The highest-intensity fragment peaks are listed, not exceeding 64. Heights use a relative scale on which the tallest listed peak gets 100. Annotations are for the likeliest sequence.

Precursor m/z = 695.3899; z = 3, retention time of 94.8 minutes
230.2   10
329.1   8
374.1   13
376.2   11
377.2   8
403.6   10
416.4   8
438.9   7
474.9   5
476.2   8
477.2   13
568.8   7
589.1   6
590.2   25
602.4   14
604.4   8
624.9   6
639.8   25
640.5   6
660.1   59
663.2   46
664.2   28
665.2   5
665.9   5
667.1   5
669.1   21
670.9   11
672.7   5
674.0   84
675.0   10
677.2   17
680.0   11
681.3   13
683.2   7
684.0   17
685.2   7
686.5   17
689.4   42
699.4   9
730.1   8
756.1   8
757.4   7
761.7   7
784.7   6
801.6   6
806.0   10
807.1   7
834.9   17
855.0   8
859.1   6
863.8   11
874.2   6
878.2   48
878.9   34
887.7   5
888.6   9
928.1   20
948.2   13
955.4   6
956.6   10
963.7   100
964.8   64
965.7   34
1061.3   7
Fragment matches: {"376.2": "y1 +K[+229.1629]", "438.9": "y5 2+", "568.8": "y7 2+ +LF", "604.4": "y8 2+ +A", "639.8": "y9 2+ +A", "761.7": "y11 2+ +NE", "834.9": "y12 2+ +F", "878.2": "y13 2+ +S", "329.1": "b1 +[+229.1629]-V", "416.4": "b2 +S", "677.2": "b4 +FN", "474.9": "b7 2+ +EAA", "855.0": "b13 2+", "602.4": "y3-NH3", "403.6": "y8 3+ or b5 2+", "689.4": "precursor-H2O 3+"}
Likeliest peptide: [+229.1629]-VSFNEAALFEQSRK[+229.1629] [high, 99%]
PTMs: a TMT 6/10/11-plex tag on the N-terminus and a TMT 6/10/11-plex tag on K14
Calculated monoisotopic mass: 2083.1468 Da
Mass error: +0.5 ppm
Intensity explained: 23%
Backbone bonds with an ion: 9 of 13
From protein: Voltage-dependent calcium channel beta subunit-associated regulatory protein (Cbarp, Q66L44)
Residues: 128-141

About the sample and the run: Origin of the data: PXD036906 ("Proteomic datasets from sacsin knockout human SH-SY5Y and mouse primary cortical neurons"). The origin of the sample is Mus musculus. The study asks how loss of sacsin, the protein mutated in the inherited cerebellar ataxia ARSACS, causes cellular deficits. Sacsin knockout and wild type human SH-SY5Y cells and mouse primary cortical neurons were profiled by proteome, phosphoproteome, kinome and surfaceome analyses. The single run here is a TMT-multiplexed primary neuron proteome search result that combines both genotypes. enzyme=trypsin. MS2 fragmentation method: CID. MS2 resolution: low (0.5 m/z tolerance).